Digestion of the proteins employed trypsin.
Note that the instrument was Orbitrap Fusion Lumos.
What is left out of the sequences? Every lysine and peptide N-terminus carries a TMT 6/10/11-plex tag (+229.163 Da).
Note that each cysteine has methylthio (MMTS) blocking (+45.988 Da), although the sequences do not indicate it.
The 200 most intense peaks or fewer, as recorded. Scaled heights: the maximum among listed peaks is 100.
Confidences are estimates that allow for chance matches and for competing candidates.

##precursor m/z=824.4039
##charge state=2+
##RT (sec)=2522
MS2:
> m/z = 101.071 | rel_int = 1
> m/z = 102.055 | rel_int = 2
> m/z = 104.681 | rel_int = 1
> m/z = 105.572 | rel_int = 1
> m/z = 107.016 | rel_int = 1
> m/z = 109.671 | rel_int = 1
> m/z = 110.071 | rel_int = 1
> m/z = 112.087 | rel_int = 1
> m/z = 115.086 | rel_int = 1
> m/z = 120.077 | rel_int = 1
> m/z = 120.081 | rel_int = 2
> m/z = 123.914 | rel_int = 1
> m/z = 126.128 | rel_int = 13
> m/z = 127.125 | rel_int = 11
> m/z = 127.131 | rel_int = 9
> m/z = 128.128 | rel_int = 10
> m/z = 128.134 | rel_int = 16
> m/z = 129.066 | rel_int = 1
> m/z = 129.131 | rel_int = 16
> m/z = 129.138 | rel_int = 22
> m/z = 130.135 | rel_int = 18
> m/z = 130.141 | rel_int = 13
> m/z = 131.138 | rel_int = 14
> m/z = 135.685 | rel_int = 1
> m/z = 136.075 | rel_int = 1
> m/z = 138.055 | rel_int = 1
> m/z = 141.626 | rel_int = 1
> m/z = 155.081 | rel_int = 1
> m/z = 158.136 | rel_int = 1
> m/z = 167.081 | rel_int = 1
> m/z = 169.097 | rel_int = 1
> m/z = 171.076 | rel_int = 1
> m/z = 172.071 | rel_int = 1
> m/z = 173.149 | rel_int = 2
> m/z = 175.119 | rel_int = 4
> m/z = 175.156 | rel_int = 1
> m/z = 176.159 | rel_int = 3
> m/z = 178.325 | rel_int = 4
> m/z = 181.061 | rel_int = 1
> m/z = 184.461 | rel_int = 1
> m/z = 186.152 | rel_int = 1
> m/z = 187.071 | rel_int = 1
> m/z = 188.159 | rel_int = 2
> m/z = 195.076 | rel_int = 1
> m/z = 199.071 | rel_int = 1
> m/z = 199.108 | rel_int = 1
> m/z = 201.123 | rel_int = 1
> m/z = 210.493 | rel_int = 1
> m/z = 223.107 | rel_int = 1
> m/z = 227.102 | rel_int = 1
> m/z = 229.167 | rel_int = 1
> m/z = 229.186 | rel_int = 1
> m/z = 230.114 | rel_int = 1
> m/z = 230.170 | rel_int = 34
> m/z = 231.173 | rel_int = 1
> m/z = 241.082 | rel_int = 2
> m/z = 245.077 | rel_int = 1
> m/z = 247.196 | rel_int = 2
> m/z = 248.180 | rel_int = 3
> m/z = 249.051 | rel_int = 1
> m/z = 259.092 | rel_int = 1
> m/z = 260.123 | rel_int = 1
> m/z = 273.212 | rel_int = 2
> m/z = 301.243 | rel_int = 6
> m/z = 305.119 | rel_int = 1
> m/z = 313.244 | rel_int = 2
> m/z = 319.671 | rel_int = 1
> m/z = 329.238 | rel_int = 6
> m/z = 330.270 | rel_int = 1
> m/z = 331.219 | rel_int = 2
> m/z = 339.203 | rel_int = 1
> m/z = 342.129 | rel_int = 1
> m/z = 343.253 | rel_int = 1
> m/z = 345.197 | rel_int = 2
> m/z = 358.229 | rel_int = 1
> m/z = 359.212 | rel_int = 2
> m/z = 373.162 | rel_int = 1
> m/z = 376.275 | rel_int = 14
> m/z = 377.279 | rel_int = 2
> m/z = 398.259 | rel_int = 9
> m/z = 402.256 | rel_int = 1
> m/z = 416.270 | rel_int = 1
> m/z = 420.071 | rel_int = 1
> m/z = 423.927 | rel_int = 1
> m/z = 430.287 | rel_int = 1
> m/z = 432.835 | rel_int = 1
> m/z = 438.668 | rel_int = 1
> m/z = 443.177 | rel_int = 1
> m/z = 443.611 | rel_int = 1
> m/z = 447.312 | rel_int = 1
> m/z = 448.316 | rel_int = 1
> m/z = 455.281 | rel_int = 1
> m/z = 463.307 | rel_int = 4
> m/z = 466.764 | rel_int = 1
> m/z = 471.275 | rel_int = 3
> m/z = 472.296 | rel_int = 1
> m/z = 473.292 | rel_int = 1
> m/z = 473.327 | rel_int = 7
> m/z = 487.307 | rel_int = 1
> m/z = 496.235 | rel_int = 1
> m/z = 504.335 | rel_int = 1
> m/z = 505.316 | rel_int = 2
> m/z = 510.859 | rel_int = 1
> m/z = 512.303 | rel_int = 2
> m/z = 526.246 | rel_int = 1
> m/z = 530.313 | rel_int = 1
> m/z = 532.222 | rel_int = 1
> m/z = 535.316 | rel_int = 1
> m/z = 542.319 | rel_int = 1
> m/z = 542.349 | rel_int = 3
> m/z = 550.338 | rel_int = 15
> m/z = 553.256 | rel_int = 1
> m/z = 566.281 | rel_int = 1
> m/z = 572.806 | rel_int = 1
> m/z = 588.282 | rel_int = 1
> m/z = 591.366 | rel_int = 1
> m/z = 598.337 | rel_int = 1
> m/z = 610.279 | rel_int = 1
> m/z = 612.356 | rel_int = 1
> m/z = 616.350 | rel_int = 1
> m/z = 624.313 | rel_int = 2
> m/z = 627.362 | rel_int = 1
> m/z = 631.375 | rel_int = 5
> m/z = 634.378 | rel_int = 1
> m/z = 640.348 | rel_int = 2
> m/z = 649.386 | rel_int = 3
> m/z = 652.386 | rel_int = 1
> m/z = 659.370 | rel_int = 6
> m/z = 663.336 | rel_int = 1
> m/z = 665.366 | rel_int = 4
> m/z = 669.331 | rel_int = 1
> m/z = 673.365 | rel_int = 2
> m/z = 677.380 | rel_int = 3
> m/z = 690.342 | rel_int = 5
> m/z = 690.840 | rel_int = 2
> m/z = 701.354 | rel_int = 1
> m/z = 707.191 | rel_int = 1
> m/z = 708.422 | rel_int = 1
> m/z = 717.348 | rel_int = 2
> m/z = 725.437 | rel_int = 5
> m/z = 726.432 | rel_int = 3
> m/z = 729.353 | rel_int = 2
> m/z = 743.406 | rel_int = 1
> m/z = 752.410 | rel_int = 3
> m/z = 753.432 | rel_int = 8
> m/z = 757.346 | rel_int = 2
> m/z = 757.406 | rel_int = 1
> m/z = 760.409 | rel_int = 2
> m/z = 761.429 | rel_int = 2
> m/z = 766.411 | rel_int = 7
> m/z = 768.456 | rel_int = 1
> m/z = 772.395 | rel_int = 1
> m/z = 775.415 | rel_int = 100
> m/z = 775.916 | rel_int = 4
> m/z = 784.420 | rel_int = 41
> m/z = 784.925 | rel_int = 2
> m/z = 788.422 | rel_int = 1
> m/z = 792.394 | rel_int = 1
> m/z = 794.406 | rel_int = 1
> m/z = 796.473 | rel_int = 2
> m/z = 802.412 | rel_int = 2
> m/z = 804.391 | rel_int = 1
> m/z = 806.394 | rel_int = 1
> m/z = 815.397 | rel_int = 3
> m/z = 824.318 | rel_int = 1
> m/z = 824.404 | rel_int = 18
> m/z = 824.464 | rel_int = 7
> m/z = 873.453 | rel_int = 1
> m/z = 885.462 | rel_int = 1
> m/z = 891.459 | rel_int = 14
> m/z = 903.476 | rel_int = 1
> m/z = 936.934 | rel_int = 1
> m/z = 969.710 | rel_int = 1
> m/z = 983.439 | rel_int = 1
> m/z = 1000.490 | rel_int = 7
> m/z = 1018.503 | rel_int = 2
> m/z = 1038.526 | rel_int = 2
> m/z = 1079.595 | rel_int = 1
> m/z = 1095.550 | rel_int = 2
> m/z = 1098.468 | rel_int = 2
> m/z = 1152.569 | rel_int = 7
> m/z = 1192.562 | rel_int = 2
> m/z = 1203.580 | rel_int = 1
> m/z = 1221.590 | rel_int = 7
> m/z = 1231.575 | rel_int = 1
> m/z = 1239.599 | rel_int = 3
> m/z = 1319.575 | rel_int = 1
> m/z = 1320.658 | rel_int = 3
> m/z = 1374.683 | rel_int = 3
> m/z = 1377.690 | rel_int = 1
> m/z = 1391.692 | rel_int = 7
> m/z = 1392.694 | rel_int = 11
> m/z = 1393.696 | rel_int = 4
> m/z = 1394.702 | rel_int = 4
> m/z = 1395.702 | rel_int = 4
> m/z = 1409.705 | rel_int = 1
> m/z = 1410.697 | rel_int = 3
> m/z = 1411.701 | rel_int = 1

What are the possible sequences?
VS(ph)GGFPEDSSK
Est. probability: 99%

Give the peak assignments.
- y1, 376.275
- y2, 463.307
- y3, 550.338
- y4, 665.366
- y5, 794.406
- y6, 891.459
- y7, 1038.526
- y8, 1095.550
- y9, 1152.569
- y10, 1319.575
- b1, 329.238
- b2, 496.235
- b3, 553.256
- b4, 610.279
- b5, 757.346
- b7, 983.439
- b8, 1098.468
- y6-H2O, 873.453
- y10-H3PO4, 1221.590
- b2-H3PO4, 398.259
- b3-H3PO4, 455.281
- b4-H3PO4, 512.303
- b5-H3PO4, 659.370
- b7-H3PO4, 885.462
- b8-H3PO4, 1000.490
- a1, 301.243
- a5, 729.353
- p-H3PO4++, 775.415
- p-H2O++, 815.397
- p++, 824.404
- internal PE-CO, 199.108
- internal PE, 227.102
- internal ED, 245.077
- internal PED, 342.129
- imm. E, 102.055
- imm. F, 120.081
- whole tag, 230.170
- reporter ion, 126.128
- reporter ion, 127.125
- reporter ion, 127.131
- reporter ion, 128.128
- reporter ion, 128.134
- reporter ion, 129.131
- reporter ion, 129.138
- reporter ion, 130.135
- reporter ion, 130.141
- reporter ion, 131.138
- whole tag isotope, 231.173
- y1 isotope, 377.279
- p-H3PO4++ isotope, 775.916

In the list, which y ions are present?
y1, y2, y3, y4, y5, y6, y7, y8, y9 and y10.

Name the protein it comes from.
Syntaxin-7 (Stx7, O70439), residues 128 to 138.